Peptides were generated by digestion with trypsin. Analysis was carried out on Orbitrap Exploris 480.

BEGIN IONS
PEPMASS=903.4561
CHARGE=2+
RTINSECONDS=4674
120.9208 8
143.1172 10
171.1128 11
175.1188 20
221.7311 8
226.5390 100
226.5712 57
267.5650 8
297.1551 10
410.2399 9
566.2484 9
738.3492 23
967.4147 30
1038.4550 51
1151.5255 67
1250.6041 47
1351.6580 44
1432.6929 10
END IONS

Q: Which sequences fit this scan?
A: GIGNLTVIANDTAFEDR [firm]

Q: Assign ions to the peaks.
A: {"1151.5255": "y10", "1038.4550": "y9", "1250.6041": "y11", "1351.6580": "y12", "967.4147": "y8", "738.3492": "y6", "175.1188": "y1", "171.1128": "b2", "143.1172": "a2", "566.2484": "y4"}

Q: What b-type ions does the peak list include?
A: b2.